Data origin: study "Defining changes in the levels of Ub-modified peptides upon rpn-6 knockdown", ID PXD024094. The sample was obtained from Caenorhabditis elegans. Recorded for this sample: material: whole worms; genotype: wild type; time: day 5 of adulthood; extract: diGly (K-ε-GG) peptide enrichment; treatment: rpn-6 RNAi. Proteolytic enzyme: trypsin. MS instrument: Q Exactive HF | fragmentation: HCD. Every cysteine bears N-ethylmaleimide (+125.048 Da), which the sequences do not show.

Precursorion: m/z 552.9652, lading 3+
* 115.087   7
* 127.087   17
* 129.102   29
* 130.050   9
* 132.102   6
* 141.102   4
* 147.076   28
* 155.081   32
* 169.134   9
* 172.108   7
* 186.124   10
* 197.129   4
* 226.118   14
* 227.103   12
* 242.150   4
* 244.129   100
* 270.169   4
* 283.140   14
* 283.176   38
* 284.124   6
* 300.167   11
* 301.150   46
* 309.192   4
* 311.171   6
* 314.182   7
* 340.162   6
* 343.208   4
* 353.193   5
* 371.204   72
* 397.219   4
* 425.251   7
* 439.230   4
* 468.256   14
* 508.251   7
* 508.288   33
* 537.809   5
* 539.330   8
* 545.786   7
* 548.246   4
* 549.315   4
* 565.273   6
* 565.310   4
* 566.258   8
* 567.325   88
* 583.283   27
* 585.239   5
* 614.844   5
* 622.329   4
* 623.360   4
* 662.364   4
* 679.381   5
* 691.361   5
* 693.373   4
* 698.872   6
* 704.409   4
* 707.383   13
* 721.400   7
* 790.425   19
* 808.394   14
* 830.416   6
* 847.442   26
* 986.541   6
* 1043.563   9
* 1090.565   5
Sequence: K[+114.0429]GAPVPGKPGAPGQGPQ - near certain
Modifications: a diglycine remnant of ubiquitin on K1
Formula: C72H117N23O22
Calculated mass: 1655.8744 Da
Mass error: -0.4 ppm
Bonds covered: 11 of 16
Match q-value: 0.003
From protein: Histone H2A.V (htz-1, Q27511)
Residues: 124-140
Protein's organism: Caenorhabditis elegans
Neutral mass: 1655.874 Da
Stretches of unproven order: K1-G2, P6-G7, P9-A11, P12-G13
Fragment ions:
mz,ion
127.087,PG-CO internal
130.050,y1-NH3
147.076,y1
155.081,PG internal
169.134,PV-CO internal
186.124,GK internal
197.129,PV internal
226.118,b4-NH3++
227.103,y2-NH3
244.129,y2
283.140,b2-NH3
283.176,PGK internal
284.124,y3-NH3
300.167,b2
301.150,y3
340.162,PGQG internal
343.208,a3
353.193,b3-H2O
371.204,b3
425.251,b8++
468.256,b4
508.251,PGAPGQ internal
508.288,PGKPGA internal
537.809,b11++
539.330,a5
545.786,y12++
549.315,b5-H2O
566.258,y6-NH3
567.325,b5
583.283,y6
614.844,b13++
698.872,b15-NH3++
707.383,b15++
721.400,b7
808.394,y9
986.541,b10-NH3
1090.565,y12